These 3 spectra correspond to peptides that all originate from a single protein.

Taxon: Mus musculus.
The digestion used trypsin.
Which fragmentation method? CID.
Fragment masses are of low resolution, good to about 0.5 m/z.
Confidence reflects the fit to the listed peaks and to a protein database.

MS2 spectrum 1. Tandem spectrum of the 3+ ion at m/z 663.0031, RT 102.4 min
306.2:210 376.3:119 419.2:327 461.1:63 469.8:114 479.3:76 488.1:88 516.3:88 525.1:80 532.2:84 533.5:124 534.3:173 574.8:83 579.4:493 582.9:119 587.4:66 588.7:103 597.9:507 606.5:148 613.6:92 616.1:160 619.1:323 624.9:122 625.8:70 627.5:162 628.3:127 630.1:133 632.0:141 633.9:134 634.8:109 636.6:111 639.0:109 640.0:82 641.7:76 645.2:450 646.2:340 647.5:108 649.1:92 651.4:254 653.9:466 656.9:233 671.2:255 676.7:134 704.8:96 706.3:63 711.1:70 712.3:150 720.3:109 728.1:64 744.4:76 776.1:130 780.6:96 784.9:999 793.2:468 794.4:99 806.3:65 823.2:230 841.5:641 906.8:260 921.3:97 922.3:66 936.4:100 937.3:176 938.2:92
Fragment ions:
  784.9 b(11) 2+
  841.5 b(12) 2+
  597.9 b(8) 2+
  579.4 b(3)
  793.2 y(6)
  419.2 y(3)
  906.8 b(13) 2+
  671.2 b(9) 2+
  823.2 b(5)
  306.2 y(2)
  582.9 y(9) 2+
  794.4 y(6) 13C
  921.3 y(7)
  704.8 y(11) 2+
  532.2 y(4)
  922.3 y(7) 13C
  728.1 b(10) 2+
  461.1 y(7) 2+
Top hit: (+229.16)-DSFPFDQQFNILMR
ID confidence: 99%

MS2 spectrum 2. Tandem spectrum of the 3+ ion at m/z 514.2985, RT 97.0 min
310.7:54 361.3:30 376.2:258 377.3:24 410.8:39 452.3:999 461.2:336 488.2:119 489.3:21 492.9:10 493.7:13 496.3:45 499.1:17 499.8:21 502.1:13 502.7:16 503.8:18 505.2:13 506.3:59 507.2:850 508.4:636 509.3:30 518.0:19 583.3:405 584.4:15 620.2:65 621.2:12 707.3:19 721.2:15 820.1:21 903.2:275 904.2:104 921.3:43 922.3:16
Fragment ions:
  452.3 b(6)-H2O 2+
  507.2 y(2) or b(2)
  583.3 b(8) 2+
  461.2 b(6) 2+
  376.2 y(1)
  620.2 y(3)
  310.7 y(3) 2+
  921.3 b(6)
  410.8 b(5) 2+
  361.3 y(4) 2+
  377.3 y(1) 13C
  707.3 b(4)
  922.3 b(6) 13C
  621.2 y(3) 13C
Top hit: (+229.16)-NYAELTIMK(+229.16)
ID confidence: 99%

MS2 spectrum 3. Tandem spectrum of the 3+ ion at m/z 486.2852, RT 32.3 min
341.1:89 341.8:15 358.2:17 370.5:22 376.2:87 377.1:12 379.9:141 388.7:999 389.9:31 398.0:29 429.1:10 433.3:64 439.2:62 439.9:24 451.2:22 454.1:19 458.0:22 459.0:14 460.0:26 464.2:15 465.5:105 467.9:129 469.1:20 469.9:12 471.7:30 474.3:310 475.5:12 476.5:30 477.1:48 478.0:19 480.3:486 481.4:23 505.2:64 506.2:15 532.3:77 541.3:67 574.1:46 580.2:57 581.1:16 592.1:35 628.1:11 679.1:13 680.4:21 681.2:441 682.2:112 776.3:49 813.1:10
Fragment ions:
  388.7 y(5) 2+
  480.3 precursor-H2O 3+
  681.2 b(5)
  379.9 y(5)-H2O 2+ or y(5)-NH3 2+
  467.9 b(8)-H2O 2+
  682.2 b(5) 13C
  341.1 b(5) 2+
  376.2 y(1)
  541.3 b(9) 2+
  505.2 y(2)
  433.3 b(7) 2+
  439.2 y(6) 2+
  580.2 b(4)
  776.3 y(5)
  592.1 y(3)
  581.1 b(4) 13C
  506.2 y(2) 13C
  377.1 y(1) 13C
Top hit: (+229.16)-GPPVTPSSEK(+229.16)
ID confidence: 99%

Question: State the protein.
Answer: CLIP-associating protein 1 (Clasp1, Q80TV8).